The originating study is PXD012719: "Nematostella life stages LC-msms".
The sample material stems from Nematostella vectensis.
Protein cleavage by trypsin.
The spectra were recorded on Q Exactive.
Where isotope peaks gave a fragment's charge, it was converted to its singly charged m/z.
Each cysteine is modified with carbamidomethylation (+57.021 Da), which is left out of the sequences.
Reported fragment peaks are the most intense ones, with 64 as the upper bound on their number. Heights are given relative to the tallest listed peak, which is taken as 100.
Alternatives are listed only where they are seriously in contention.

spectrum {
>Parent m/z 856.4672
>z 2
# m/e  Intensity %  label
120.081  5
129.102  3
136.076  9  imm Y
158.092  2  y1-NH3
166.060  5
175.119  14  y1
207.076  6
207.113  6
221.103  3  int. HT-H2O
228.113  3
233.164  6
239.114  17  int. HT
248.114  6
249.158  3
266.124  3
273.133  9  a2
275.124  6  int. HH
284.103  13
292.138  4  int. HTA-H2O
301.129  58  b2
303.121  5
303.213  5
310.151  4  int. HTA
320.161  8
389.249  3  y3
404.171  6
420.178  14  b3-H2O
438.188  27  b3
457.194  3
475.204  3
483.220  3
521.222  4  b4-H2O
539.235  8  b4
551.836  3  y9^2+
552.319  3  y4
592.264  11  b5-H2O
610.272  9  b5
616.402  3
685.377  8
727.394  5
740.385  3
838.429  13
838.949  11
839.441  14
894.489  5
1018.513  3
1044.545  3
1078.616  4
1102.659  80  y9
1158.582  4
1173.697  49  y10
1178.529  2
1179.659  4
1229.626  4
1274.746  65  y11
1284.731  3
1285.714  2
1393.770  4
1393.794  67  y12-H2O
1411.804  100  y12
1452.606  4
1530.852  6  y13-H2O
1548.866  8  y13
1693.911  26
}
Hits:
* YHHTAPINLLYTLR - very high, 99%
Intensity explained: 73%
Bond coverage: 8 of 13
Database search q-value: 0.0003
Neutral mass: 1710.920 Da
Order taken from the database: P6-L10, T12-L13